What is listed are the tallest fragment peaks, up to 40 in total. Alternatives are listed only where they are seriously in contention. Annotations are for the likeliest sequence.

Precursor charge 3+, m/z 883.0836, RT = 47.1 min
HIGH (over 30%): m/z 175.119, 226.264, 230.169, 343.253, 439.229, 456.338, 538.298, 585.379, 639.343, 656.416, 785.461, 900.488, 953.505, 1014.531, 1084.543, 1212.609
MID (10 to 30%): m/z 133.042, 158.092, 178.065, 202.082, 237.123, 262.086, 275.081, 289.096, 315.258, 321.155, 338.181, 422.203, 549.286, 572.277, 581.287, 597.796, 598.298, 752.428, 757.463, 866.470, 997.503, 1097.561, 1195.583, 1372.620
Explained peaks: 585.379 -> b3, 953.505 -> y8, 439.229 -> y3, 900.488 -> b6, 656.416 -> b4, 639.343 -> y5, 785.461 -> b5, 175.119 -> y1, 1014.531 -> b7, 1084.543 -> y9, 456.338 -> b2, 343.253 -> b1, 1212.609 -> y10, 230.169 -> intact tag, 538.298 -> y4, 752.428 -> y6, 866.470 -> y7, 338.181 -> y2, 133.042 -> imm C(cam), 315.258 -> a1, 1195.583 -> y10-NH3, 1372.620 -> y11, 289.096 -> internal C[Carbamidomethyl]Q, 598.298 -> y10-NH3^2, 597.796 -> y10-H2O^2, 262.086 -> internal NM[Oxidation], 321.155 -> y2-NH3, 275.081 -> internal NC[Carbamidomethyl], 997.503 -> b7-NH3, 422.203 -> y3-NH3, 757.463 -> a5, 158.092 -> y1-NH3, 202.082 -> internal SN, 1097.561 -> b8-CH4SO
Sequence: [TMT6plex]-LIEAEDNM[Oxidation]NC[Carbamidomethyl]QMSNITVTYR
Conf.: confident, 99%
Formula: C106[13C]4H180N29[15N]O39S3; Calculated monoisotopic mass: 2646.2291 Da; Share of listed intensity explained: 91%; Bond coverage: 18 of 19; Species: Homo sapiens

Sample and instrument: Organism of origin: Homo sapiens. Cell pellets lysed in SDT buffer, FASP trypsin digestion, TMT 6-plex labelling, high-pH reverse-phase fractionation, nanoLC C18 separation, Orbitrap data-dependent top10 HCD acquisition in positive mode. Recorded for this sample: strain: SaOS-2; material: osteosarcoma cells; tmt mix: MST4 overexpression and empty vector control, three replicates each. Digestion protease: trypsin. Acquired on Orbitrap Fusion with HCD.